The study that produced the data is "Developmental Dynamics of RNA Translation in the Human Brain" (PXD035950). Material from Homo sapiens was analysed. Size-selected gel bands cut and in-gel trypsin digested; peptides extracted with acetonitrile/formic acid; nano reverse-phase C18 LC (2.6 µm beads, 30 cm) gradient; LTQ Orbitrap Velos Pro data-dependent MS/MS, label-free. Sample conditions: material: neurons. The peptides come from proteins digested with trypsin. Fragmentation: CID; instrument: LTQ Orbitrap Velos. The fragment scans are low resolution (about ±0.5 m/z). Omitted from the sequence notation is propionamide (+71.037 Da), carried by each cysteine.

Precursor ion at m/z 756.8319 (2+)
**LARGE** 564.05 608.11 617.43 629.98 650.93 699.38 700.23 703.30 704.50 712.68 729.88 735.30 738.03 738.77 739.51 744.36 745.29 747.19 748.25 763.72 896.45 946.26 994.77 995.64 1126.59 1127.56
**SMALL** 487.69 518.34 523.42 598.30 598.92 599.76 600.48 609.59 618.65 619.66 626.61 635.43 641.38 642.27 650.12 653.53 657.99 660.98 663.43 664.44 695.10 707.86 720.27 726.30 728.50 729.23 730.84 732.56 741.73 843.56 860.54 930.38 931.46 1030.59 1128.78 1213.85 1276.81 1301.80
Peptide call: M(+15.99)NAANVGWNNSTFA
Estimated confidence: low, 40%
Measured neutral mass: 1511.649 Da
Annotation: y8 = 896.45 | b6 = 617.43 | b8-NH3 = 843.56 | b6-NH3 = 600.48 | y6 = 653.53 | b8 = 860.54 | b5 = 518.34 | b12 = 1276.81 | y6-H2O = 635.43